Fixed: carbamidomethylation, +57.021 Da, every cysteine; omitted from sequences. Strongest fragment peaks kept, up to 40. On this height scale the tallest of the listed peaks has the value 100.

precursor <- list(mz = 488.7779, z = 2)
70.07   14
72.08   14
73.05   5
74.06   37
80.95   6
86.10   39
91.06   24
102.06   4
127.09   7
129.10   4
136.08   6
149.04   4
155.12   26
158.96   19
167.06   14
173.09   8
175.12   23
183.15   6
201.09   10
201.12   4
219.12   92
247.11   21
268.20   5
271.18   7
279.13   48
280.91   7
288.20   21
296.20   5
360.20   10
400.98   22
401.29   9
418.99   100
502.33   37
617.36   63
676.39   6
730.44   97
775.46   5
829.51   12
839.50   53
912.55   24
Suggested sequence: M[+15.9949]VIDTIIR (99%)
Monoisotopic mass: 975.5423 Da
Backbone bonds with an ion: 7 of 7
Taxon: Nitrososphaera viennensis
Order not shown by the fragments: none
Matched peaks:
70.07   14 "none"
72.08   14 "imm(V)"
73.05   5 "none"
74.06   37 "imm(T)"
80.95   6 "none"
86.10   39 "imm(L/I)"
91.06   24 "none"
102.06   4 "none"
127.09   7 "none"
129.10   4 "none"
136.08   6 "none"
149.04   4 "none"
155.12   26 "none"
158.96   19 "none"
167.06   14 "none"
173.09   8 "none"
175.12   23 "y1"
183.15   6 "none"
201.09   10 "none"
201.12   4 "none"
219.12   92 "a2"
247.11   21 "b2"
268.20   5 "none"
271.18   7 "y2-NH3"
279.13   48 "none"
280.91   7 "none"
288.20   21 "y2"
296.20   5 "b3-CH4SO"
360.20   10 "b3"
400.98   22 "none"
401.29   9 "y3"
418.99   100 "none"
502.33   37 "y4"
617.36   63 "y5"
676.39   6 "none"
730.44   97 "y6"
775.46   5 "none"
829.51   12 "y7"
839.50   53 "none"
912.55   24 "none"

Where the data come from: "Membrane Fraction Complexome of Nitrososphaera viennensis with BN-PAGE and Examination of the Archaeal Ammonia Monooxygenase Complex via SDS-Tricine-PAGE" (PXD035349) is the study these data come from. Organism: Nitrososphaera viennensis EN76. The study characterises the membrane protein complexes of the ammonia-oxidizing archaeon Nitrososphaera viennensis to determine the subunit composition of the ammonia monooxygenase (AMO) complex. Membrane proteins from bioreactor-grown cells were separated by blue native PAGE, and gel bands were analysed by proteomics. The main AMO band was further resolved by SDS-Tricine-PAGE, and an AmoC band was digested with trypsin, chymotrypsin or GluC to distinguish AmoC homologs. Experimental condition: strain: EN76; material: membrane fraction; medium: freshwater medium with ammonium chloride and pyruvate; setting: continuous bioreactor culture; extract: n-dodecyl-beta-D-maltoside solubilised membrane proteins, gel bands. The protein sample was treated with trypsin for digestion. Measurements were performed with Q Exactive HF as the instrument. Where isotope peaks gave a fragment's charge, it was converted to its singly charged m/z.